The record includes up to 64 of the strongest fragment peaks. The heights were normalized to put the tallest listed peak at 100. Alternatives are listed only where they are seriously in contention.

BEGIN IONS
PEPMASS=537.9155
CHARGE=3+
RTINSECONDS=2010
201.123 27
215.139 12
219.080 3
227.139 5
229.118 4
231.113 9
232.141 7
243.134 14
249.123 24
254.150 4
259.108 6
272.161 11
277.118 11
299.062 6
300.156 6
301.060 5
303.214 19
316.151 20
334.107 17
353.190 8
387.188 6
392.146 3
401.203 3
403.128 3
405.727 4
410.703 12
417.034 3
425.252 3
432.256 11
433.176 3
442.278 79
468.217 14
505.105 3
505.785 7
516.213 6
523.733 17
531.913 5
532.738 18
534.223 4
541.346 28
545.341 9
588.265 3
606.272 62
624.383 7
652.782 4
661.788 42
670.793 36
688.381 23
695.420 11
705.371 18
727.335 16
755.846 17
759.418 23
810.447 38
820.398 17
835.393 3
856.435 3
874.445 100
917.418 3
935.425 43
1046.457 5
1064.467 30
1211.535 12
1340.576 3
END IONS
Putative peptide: TGLEFEDDC(cam)LEKR - confident
PTMs: carbamidomethylation on C9; Formula: C67H106N18O26S; Calculated mass: 1610.7246 Da; Intensity explained: 52%; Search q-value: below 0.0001; Taxon: Chaetomium thermophilum; Observed mass: 1610.725 Da; Residues the ladder does not order: K12-R13
Explained peaks: 215.14 [int LE-CO] | 243.13 [int LE] | 249.12 [int EF-CO] | 254.15 [b3-H2O] | 259.11 [int EF-H2O] | 272.16 [b3] | 277.12 [int EF] | 300.16 [int GLE] | 303.21 [y2] | 353.19 [y5^2] | 392.15 [int FED] | 401.20 [b4] | 410.70 [y6^2] | 432.26 [y3] | 468.22 [y7^2] | 523.73 [y8-H2O^2] | 531.91 [precursor-H2O^3] | 532.74 [y8^2] | 545.34 [y4] | 606.27 [y9^2] | 661.79 [y10-H2O^2] | 670.79 [y10^2] | 705.37 [y5] | 727.34 [y11^2] | 755.85 [y12^2] | 820.40 [y6] | 917.42 [y7-H2O] | 935.43 [y7] | 1046.46 [y8-H2O] | 1064.47 [y8] | 1211.54 [y9] | 1340.58 [y10]
Further peaks fit a co-eluting peptide: SIDAM(ox)VPIGR, charge 2, m/z 537.78; its peaks: 201.12 [b2] | 232.14 [y2] | 316.15 [b3] | 387.19 [b4] | 442.28 [y4] | 534.22 [b5] | 541.35 [y5] | 688.38 [y6] | 759.42 [y7] | 874.45 [y8]

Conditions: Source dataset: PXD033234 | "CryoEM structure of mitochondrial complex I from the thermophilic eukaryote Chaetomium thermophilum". organism=Thermochaetoides thermophila. Digestion: trypsin. Peptides were fragmented with HCD and the spectra were recorded on Orbitrap Fusion Lumos.